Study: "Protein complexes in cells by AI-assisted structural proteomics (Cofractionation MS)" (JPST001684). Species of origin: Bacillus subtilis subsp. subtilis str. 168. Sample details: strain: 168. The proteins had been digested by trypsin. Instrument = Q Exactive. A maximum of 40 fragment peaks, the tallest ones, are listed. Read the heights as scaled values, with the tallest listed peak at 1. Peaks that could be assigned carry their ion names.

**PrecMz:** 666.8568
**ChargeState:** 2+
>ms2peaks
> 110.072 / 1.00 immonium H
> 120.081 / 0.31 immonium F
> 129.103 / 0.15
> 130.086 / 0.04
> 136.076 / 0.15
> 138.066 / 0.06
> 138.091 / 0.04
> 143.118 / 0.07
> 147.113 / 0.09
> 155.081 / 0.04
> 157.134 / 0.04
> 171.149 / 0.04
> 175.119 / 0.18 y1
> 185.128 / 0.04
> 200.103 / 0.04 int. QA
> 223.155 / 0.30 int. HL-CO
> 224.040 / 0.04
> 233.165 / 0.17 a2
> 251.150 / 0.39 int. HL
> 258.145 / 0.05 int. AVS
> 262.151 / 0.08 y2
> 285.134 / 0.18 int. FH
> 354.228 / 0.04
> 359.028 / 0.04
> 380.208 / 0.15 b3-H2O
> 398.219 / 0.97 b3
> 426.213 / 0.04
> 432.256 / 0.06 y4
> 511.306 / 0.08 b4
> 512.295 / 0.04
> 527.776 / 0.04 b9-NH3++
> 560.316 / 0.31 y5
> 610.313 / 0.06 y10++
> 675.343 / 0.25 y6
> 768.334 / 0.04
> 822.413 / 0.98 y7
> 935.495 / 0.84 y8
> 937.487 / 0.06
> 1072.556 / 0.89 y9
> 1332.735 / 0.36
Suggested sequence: LFHLFDQAVSR
Reliability: very high, 99%
Runners-up: none
Calculated monoisotopic mass: 1331.6986 Da; Bond coverage: 9 of 10; Measured neutral mass: 1331.699 Da